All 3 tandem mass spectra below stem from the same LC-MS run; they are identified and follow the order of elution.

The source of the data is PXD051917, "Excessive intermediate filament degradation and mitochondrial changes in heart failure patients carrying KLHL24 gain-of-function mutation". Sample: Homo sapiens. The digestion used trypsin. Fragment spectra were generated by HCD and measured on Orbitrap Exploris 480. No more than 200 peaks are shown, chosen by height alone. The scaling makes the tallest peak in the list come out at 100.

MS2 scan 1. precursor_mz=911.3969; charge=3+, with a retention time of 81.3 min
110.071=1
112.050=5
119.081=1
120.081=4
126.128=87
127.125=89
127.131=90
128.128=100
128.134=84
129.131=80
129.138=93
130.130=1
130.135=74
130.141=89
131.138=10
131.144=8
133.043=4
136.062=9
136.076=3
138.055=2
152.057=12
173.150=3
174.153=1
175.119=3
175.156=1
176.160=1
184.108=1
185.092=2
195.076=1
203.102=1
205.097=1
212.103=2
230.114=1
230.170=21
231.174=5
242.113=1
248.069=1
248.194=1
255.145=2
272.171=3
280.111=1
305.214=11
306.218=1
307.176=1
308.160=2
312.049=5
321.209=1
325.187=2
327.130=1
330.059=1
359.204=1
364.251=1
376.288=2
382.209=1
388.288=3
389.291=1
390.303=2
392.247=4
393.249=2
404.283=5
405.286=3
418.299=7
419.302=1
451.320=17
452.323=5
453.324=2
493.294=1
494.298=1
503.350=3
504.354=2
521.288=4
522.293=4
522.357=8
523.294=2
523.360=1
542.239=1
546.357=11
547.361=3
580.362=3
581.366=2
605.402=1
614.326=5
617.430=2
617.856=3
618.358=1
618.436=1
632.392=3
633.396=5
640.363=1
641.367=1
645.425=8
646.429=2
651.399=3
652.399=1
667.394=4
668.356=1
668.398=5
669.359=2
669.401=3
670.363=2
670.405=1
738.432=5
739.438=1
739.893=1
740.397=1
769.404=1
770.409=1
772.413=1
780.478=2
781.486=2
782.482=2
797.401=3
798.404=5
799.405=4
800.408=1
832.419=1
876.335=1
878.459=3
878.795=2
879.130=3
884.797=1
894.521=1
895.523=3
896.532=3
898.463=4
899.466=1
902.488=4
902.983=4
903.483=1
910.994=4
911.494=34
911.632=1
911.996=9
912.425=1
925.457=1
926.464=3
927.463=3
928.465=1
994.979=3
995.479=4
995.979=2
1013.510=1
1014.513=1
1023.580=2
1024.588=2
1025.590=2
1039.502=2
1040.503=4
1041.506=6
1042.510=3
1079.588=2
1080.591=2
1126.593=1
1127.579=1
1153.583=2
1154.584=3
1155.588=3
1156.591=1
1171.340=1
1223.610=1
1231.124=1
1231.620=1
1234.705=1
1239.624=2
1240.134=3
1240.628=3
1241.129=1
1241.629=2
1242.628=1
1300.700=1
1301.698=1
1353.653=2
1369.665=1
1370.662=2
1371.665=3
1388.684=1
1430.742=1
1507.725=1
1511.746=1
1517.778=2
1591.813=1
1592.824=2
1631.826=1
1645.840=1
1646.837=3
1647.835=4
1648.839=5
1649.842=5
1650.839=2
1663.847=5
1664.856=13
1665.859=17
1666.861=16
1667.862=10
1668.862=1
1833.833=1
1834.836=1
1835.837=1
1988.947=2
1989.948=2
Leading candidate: NPLGC[Carbamidomethyl]SSC[Carbamidomethyl]YC[Carbamidomethyl]FGTTTQC[Carbamidomethyl]SEAK[TMTpro], high
Fragment assignments: 128.128 -> reporter ion, 129.138 -> reporter ion, 127.131 -> reporter ion, 127.125 -> reporter ion, 130.141 -> reporter ion, 126.128 -> reporter ion, 128.134 -> reporter ion, 129.131 -> reporter ion, 130.135 -> reporter ion, 451.320 -> y1+, 305.214 -> cleaved tag, 131.138 -> reporter ion, 522.357 -> y2+, 131.144 -> reporter ion, 738.432 -> y4+, 452.323 -> y1+ M+1, 120.081 -> imm F, 898.463 -> y5+, 133.043 -> imm C(cam), 136.076 -> imm Y, 651.399 -> y3+, 325.187 -> b3+, 212.103 -> b2+, 308.160 -> b3-NH3+, 453.324 -> y1+ M+2, 306.218 -> cleaved tag M+1, 523.360 -> y2+ M+1, 1127.579 -> y7+, 184.108 -> a2+, 876.335 -> b8+, 1369.665 -> y10-NH3+, 899.466 -> y5+ M+1, 195.076 -> b2-NH3+, 382.209 -> b4+, 652.399 -> y3+ M+1, 307.176 -> b3-H2O+, 130.130 -> reporter ion, 542.239 -> b5+, 739.438 -> y4+ M+1

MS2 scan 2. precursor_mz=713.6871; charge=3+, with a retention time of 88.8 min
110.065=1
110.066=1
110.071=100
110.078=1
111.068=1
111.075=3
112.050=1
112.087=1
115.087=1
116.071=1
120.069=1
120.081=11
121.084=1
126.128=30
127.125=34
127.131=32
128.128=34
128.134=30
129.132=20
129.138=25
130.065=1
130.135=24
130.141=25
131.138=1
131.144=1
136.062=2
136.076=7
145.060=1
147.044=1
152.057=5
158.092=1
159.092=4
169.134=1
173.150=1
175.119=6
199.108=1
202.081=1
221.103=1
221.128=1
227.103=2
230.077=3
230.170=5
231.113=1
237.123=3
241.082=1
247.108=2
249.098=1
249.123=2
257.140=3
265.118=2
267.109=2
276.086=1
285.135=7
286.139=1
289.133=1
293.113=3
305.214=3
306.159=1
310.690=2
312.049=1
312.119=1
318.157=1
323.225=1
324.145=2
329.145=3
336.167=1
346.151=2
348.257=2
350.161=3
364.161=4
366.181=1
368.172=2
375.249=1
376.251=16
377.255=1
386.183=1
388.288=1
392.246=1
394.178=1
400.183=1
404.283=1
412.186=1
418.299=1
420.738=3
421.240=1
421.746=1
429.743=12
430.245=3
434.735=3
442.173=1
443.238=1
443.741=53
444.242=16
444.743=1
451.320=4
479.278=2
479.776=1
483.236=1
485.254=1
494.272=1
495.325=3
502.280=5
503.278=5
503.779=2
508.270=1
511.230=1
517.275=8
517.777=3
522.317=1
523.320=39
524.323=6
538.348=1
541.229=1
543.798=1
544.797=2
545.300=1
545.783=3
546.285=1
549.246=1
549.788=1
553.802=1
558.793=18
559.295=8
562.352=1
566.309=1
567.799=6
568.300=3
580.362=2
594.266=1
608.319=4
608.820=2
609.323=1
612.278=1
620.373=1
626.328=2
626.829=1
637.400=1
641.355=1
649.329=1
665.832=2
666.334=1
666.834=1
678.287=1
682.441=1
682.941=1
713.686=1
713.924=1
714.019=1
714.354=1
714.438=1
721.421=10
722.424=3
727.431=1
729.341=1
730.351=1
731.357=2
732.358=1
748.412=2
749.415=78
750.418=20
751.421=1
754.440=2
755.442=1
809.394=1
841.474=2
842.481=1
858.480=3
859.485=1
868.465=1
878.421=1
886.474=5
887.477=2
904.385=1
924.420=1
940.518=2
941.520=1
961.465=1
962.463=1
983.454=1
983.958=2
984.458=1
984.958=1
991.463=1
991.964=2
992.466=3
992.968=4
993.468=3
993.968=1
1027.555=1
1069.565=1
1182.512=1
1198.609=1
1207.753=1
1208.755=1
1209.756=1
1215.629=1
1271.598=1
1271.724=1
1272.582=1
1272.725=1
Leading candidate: [TMTpro]-SSSQDDEEWLRPVMR, high
Fragment assignments: 127.125 -> reporter ion, 128.128 -> reporter ion, 127.131 -> reporter ion, 128.134 -> reporter ion, 126.128 -> reporter ion, 130.141 -> reporter ion, 129.138 -> reporter ion, 130.135 -> reporter ion, 129.132 -> reporter ion, 175.119 -> y1+, 502.280 -> y4+, 159.092 -> imm W, 608.319 -> y9++, 305.214 -> cleaved tag, 608.820 -> y9++ M+1, 665.832 -> y10++, 479.278 -> b2+, 754.440 -> y6-NH3+, 940.518 -> y7-NH3+, 641.355 -> y5-NH3+, 714.019 -> parent+++ M+1, 543.798 -> y8++, 666.334 -> y10++ M+1, 714.354 -> parent+++ M+2, 713.686 -> parent+++, 112.087 -> imm R-NH3, 924.420 -> b6+, 131.138 -> reporter ion, 392.246 -> b1+, 566.309 -> b3+, 941.520 -> y7-NH3+ M+1, 131.144 -> reporter ion, 485.254 -> y4-NH3+, 1069.565 -> y8-NH3+, 809.394 -> b5+, 1182.512 -> b8+, 158.092 -> y1-NH3+, 755.442 -> y6-NH3+ M+1, 666.834 -> y10++ M+2, 609.323 -> y9++ M+2, 306.159 -> y2+, 1198.609 -> y9-NH3+, 1215.629 -> y9+, 289.133 -> y2-NH3+

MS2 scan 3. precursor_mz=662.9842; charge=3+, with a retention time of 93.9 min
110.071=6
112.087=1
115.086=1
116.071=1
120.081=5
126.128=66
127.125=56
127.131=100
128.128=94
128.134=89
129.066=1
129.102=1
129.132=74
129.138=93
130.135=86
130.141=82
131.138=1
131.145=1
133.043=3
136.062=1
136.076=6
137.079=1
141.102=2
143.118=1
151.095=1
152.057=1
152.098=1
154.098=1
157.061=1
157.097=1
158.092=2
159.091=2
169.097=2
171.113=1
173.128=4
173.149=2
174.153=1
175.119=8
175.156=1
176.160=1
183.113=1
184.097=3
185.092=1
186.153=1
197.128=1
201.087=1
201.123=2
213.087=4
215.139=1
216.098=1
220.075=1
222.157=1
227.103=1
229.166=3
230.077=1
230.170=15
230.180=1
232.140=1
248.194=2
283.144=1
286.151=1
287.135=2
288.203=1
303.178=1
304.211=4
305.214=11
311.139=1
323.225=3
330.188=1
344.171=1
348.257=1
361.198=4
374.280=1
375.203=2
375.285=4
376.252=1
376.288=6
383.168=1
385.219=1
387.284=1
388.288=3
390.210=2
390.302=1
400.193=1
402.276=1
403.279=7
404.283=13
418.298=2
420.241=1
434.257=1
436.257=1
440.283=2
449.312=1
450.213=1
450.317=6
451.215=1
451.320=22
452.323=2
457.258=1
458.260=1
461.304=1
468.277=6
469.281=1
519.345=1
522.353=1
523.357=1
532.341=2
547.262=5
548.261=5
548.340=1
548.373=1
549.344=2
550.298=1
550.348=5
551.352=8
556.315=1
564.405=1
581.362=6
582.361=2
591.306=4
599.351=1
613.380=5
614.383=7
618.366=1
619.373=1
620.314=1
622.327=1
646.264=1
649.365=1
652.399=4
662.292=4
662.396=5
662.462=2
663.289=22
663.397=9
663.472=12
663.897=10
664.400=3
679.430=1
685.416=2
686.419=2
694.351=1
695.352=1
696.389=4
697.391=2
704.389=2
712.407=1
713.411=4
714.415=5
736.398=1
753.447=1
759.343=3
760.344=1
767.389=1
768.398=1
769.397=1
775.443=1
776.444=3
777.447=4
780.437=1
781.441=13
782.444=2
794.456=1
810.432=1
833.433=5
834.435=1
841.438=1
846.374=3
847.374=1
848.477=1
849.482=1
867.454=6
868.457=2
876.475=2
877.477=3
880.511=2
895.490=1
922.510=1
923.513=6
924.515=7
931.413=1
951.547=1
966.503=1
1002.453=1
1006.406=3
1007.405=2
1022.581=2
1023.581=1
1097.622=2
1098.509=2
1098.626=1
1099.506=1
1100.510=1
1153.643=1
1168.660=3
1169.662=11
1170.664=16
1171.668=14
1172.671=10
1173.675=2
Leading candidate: [TMTpro]-YLDNGLC[Carbamidomethyl]SPDGEWR with an M+1 precursor, very high
Fragment assignments: 127.131 -> reporter ion, 128.128 -> reporter ion, 129.138 -> reporter ion, 128.134 -> reporter ion, 130.135 -> reporter ion, 130.141 -> reporter ion, 129.132 -> reporter ion, 126.128 -> reporter ion, 127.125 -> reporter ion, 305.214 -> cleaved tag, 175.119 -> y1+, 581.362 -> b2+, 468.277 -> b1+, 867.454 -> b5+, 136.076 -> imm Y, 547.262 -> y4+, 548.261 -> y4+ M+1, 696.389 -> b3+, 361.198 -> y2+, 759.343 -> y6+, 1006.406 -> y8+, 133.043 -> imm C(cam), 846.374 -> y7+, 158.092 -> y1-NH3+, 868.457 -> b5+ M+1, 440.283 -> a1+, 582.361 -> b2+ M+1, 1007.405 -> y8+ M+1, 159.091 -> imm W, 697.391 -> b3+ M+1, 810.432 -> b4+, 131.138 -> reporter ion, 760.344 -> y6+ M+1, 112.087 -> imm R-NH3, 344.171 -> y2-NH3+, 847.374 -> y7+ M+1, 137.079 -> imm Y M+1, 131.145 -> reporter ion, 469.281 -> b1+ M+1